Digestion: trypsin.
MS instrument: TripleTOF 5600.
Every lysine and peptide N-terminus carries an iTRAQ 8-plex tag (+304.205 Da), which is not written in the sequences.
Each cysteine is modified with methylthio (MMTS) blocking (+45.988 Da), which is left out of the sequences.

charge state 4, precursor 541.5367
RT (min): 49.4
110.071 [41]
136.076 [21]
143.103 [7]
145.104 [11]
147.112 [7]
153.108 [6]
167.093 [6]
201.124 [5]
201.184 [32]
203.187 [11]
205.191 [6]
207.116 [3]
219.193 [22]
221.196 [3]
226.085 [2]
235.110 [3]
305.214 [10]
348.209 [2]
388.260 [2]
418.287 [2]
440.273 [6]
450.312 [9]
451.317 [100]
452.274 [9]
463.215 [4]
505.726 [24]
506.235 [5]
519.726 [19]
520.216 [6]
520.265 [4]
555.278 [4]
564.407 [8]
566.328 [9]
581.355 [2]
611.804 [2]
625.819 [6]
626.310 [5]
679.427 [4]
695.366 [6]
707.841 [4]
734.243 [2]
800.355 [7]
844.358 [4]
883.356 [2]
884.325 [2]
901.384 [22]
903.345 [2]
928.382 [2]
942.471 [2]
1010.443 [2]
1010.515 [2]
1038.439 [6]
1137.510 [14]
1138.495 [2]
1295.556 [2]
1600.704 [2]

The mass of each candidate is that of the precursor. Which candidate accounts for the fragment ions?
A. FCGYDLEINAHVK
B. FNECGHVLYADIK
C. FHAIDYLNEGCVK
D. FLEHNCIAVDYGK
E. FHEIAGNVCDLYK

It is B, FNECGHVLYADIK. The b and y ions that match come to 2 for A, 12 for B, 2 for C, 2 for D and 2 for E.

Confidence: 99%
Identified fragments: y(1) 451.317; y(2) 564.407; y(3) 679.427; b(1) 452.274; b(2) 566.328; b(3) 695.366; b(4) 844.358; b(5) 901.384; b(6) 1038.439; b(6)++ 519.726; b(7) 1137.510; b(11)++ 800.355; a(6) 1010.443; LYAD internal 463.215; Imm-H 110.071; Imm-Y 136.076; cleaved tag 305.214